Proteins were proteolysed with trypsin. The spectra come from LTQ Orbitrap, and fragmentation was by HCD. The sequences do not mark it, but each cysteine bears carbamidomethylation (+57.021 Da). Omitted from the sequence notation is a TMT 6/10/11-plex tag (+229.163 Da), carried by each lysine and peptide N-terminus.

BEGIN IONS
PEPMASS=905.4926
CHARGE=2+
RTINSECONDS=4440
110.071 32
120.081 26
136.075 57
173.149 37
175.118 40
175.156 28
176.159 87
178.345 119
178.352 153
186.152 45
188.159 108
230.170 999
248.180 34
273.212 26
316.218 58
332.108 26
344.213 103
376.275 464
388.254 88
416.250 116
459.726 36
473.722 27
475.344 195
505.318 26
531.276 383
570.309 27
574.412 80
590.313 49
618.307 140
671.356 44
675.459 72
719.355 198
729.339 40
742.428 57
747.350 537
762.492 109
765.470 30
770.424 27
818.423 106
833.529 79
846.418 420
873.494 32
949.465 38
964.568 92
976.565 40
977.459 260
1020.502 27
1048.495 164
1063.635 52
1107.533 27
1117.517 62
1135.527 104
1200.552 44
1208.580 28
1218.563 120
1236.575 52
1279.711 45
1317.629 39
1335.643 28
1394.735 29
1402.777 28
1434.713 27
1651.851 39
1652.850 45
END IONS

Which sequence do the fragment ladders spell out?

With m/z 905.4926 and charge 2+, the precursor has a neutral mass of 1808.971 Da.

y-ion series, C-terminus onward, starting at 19.018 (water plus a proton):
y1 376.275: +357.257 = K(+229.16)
y2 475.344: +99.069 = V
y3 574.412: +99.068 = V
y4 675.459: +101.047 = T
y5 762.492: +87.033 = S
y6 833.529: +71.037 = A
y7 964.568: +131.039 = M
y8 1063.635: +99.067 = V
y10 1279.711: +216.076 = a gap that could be D + T, or E + S
y11 1394.735: +115.024 = D
Last y ion to MH+: 415.24 = W with the terminal +229.16

b ions: N-terminus first, starting mass one proton (1.007):
b1 416.250: +415.243 = W with the terminal +229.16
b2 531.276: +115.026 = D
b3 618.307: +87.031 = S
b4 747.350: +129.043 = E
b5 846.418: +99.068 = V
b6 977.459: +131.041 = M
b7 1048.495: +71.036 = A
b8 1135.527: +87.032 = S
b9 1236.575: +101.048 = T
b10 1335.643: +99.068 = V
b11 1434.713: +99.070 = V
Going from the last b ion to the whole peptide (MH+ minus water): 357.25 = K(+229.16)

The peptide in the match is WDSEVMASTVVK, at 1808.975 Da by calculation.

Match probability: 0.99
Annotation:
230.170	tag ion
332.108	internal DSE
376.275	y1
388.254	a1
416.250	b1
475.344	y2
531.276	b2
574.412	y3
590.313	a3
618.307	b3
675.459	y4
719.355	a4
729.339	b4-18
747.350	b4
762.492	y5
818.423	a5
833.529	y6
846.418	b5
949.465	a6
964.568	y7
977.459	b6
1020.502	a7
1048.495	b7
1063.635	y8
1107.533	a8
1117.517	b8-18
1135.527	b8
1208.580	a9
1218.563	b9-18
1236.575	b9
1279.711	y10
1317.629	b10-18
1335.643	b10
1394.735	y11
1434.713	b11